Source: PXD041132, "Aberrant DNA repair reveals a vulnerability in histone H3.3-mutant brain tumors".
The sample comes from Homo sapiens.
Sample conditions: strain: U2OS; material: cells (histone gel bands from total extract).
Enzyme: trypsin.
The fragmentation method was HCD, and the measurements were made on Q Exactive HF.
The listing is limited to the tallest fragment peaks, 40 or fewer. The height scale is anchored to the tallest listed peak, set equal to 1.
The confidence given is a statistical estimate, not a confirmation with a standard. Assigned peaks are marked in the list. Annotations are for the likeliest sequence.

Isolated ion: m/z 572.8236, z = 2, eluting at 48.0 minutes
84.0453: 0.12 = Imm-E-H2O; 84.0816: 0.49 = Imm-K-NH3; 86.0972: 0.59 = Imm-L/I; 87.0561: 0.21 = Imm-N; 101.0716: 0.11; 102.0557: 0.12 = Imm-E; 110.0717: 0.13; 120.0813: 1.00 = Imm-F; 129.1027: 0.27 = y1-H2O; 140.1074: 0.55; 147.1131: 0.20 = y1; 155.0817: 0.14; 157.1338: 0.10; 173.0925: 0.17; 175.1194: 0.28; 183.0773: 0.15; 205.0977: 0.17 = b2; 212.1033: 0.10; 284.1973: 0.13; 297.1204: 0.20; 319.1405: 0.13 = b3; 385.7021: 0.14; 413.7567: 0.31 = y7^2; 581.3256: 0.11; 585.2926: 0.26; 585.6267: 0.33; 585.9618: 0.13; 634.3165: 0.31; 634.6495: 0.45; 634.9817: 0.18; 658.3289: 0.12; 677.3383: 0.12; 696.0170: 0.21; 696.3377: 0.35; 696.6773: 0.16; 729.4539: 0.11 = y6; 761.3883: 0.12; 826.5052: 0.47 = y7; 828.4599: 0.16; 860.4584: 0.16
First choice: FGNPGEK[+56.0262]LVK 40%